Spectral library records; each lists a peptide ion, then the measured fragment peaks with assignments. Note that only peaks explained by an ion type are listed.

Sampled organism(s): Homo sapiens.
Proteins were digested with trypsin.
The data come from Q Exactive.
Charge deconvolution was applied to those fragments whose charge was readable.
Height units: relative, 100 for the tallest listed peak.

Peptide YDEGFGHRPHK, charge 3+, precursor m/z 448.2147
142.590 1 y2++
147.113 8 y1
217.082 13 DE-CO internal
235.119 10 PH internal
245.077 10 DE internal
251.103 14 a2
279.098 8 b2
284.171 2 y2
302.099 8 DEG internal
337.694 3 y5++
351.187 3 GHR internal
363.216 3 y3-H2O
366.207 4 y6++
381.224 11 y3
439.742 11 y7++
537.326 10 y4
674.384 8 y5
731.406 28 y6
935.491 39 y8
1046.525 50 y9-H2O
1064.534 41 y9
1161.556 28 y10-H2O
1179.564 100 y10
Certainty: 99%

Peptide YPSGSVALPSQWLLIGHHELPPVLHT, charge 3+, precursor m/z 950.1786
159.091 6 imm(W)
185.092 3 PS internal
233.128 9 a2
239.113 16 y2-H2O
251.150 5 LH internal
257.124 34 y2
261.123 9 b2
294.182 6 PPV internal
295.140 6 PSQ-H2O internal
313.149 5 PSQ internal
329.145 2 PSGS internal
348.154 6 b3
352.198 3 y3-H2O
370.208 8 y3
407.262 13 LPPV internal
428.211 3 PSGSV internal
469.277 2 y4
474.195 3 b5-H2O
492.209 5 b5
563.283 6 a6
566.333 6 y5
573.267 3 b6-H2O
591.276 7 b6
634.318 3 a7
644.300 2 b7-H2O
662.312 8 b7
663.383 58 y6
725.398 7 PSQWLL internal
757.393 2 b8-H2O
775.397 15 b8
776.468 2 y7
905.508 4 y8
944.174 6 precursor-H2O+++
944.517 15 precursor-H2O+++ isotope
1029.060 7 y18-NH3++
1042.560 12 y9
1087.552 6 b11
1093.573 16 b20++
1121.120 2 y20-NH3++
1179.151 9 y21++
1179.631 8 y10
1236.656 13 y11
1240.149 6 b23++
1296.699 15 b24++
1349.744 2 y12
1350.736 3 y12 isotope
1462.803 4 y13
1595.839 2 b15-NH3
2074.114 100 y18
2258.241 39 y20
2588.395 24 y24
2848.504 91 precursor
Certainty: 99%

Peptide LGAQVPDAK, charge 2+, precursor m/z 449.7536
143.117 4 a2
147.113 9 y1
171.112 20 b2
200.103 17 AQ internal
213.086 6 PD internal
218.150 27 y2
257.123 10 GAQ internal
333.178 5 y3
430.229 100 y4
529.298 17 y5
640.329 6 y6-NH3
728.390 9 y7
785.411 37 y8
Certainty: 99%

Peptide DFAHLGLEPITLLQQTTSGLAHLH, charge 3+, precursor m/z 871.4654
156.076 10 y1
183.148 7 PI-CO internal
187.143 3 IT-CO internal
197.128 1 IT-H2O internal
209.102 2 AH internal
211.143 3 PI internal
215.138 5 IT internal
227.102 3 EP internal
235.107 3 a2
242.148 7 LQ internal
251.149 7 y2-H2O
257.123 5 QQ internal
263.101 3 b2
269.159 7 y2
294.179 22 PIT-H2O internal
312.190 7 PIT internal
322.184 5 AHL internal
406.217 13 y3
425.273 3 PITL internal
443.200 6 a4
471.196 17 b4
477.255 11 y4
532.773 1 y10++
556.285 5 a5
584.279 18 b5
587.799 4 y11-H2O++
588.294 6 y11-NH3++
641.303 10 b6
647.359 15 y6
653.349 2 y12++
710.891 3 b13++
726.386 2 a7
734.390 20 y7
754.385 20 b7
760.411 2 y14++
835.435 28 y8
838.949 2 b15++
855.426 2 a8
883.426 88 b8
918.472 4 y9-H2O
936.486 40 y9
980.478 21 b9
1047.520 27 y10-NH3
1064.543 29 y10
1093.561 34 b10
1174.596 4 y11-H2O
1175.578 18 y11-NH3
1176.595 100 b11-H2O
1192.602 12 y11
1194.611 60 b11
1289.680 37 b12-H2O
1305.681 9 y12
1307.692 48 b12
1418.773 2 y13
1420.776 29 b13
1519.810 5 y14
1548.843 4 b14
Certainty: 99%

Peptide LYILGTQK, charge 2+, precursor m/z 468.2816
249.159 100 a2
258.144 12 y2-NH3
275.171 15 y2
277.153 47 b2
433.239 58 y4
546.324 68 y5
659.406 66 y6
822.474 23 y7
Certainty: 99%